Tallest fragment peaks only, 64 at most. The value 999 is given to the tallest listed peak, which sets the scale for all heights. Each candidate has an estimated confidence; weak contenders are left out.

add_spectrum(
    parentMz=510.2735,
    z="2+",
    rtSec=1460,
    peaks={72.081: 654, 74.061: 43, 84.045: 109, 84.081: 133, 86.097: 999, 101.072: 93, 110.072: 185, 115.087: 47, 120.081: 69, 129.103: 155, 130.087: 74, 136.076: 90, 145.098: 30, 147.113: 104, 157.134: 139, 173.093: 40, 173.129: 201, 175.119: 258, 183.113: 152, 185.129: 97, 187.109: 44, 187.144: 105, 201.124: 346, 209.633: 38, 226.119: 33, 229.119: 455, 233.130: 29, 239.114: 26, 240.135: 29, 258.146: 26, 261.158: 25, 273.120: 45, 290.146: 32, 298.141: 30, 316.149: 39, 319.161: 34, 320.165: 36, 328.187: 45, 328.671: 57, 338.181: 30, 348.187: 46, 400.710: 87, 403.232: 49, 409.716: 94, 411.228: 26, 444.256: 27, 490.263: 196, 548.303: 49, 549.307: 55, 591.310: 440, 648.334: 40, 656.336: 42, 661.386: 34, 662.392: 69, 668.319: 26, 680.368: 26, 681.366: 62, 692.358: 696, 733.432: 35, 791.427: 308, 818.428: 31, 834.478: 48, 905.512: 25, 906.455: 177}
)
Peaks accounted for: 72.08 is imm V, 74.06 is imm T, 86.10 is imm L/I, 175.12 is y1, 201.12 is a2, 229.12 is b2, 273.12 is y2-NH3, 290.15 is y2, 298.14 is DVT-H2O internal, 316.15 is DVT internal, 328.19 is b3, 403.23 is y3, 411.23 is b4-H2O, 490.26 is y4, 591.31 is y5, 692.36 is y6, 791.43 is y7, 906.46 is y8
Proposed peptide: LDVTTSIDR - 99%
Modifications: none
Monoisotopic mass: 1018.5295 Da
Intensity explained: 62%
Neutral mass: 1018.532 Da
Stretches of unproven order: none

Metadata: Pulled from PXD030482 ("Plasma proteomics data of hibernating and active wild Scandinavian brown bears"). The origin of the sample is Ursus arctos arctos. Plasma proteomics of wild subadult Scandinavian brown bears sampled during hibernation (winter) and in the active state (summer). Paired winter and summer samples from the same bears allow identification of proteins linked to hibernation physiology. Experimental condition: material: blood plasma (EDTA); extract: 50K MWCO filter permeate. Cleavage enzyme: trypsin. These are HCD spectra acquired on Q Exactive HF.